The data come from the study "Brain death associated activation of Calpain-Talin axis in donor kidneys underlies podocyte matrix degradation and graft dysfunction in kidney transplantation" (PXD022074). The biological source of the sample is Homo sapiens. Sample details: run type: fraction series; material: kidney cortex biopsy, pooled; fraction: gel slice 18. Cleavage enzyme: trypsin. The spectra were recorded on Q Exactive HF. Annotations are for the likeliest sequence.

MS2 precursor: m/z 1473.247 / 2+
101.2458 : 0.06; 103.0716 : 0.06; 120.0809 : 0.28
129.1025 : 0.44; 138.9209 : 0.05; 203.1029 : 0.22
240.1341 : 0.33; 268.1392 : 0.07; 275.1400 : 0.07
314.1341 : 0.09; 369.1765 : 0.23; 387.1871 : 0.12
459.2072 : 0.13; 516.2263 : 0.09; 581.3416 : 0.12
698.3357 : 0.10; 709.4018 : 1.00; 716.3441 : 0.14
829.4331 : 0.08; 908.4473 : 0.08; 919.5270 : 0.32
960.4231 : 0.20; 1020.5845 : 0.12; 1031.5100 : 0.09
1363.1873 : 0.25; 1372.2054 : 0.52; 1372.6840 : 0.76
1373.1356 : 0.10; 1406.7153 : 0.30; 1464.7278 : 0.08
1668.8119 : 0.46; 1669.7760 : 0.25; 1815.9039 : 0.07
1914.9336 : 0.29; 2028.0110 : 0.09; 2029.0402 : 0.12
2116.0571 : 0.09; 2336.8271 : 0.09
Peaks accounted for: 709.40 (b6+), 1372.21 (b23++), 1668.81 (b14+), 919.53 (b8+), 1406.72 (b12+), 1914.93 (b16+), 120.08 (imm F), 1363.19 (b23-H2O++), 369.18 (internal EEK-H2O), 203.10 (y2+), 459.21 (internal SLEE), 1020.58 (b9+), 581.34 (b5+), 387.19 (internal EEK), 698.34 (internal PLTQEE), 2028.01 (b17+), 314.13 (y3-H2O+), 1031.51 (y9+), 516.23 (internal EEKE), 1464.73 (p-NH3++), 908.45 (b15++), 268.14 (b2+), 1815.90 (b15+)
Rank 1: [Gln->pyro-Glu]-QRLSIQPLTQEEFDFVLSLEEKEPS (90%)
Modifications: cyclisation to pyroglutamate on the N-terminus
Calculated monoisotopic mass: 2944.4706 Da
Share of listed intensity explained: 64%
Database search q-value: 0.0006
From protein: Thymocyte nuclear protein 1 (THYN1, Q9P016)
Organism: Homo sapiens
Order not fixed by the main ion series: Q1-R2, L3-I5, P7-L8, Q10-E12, F13-D14, S18-E23, P24-S25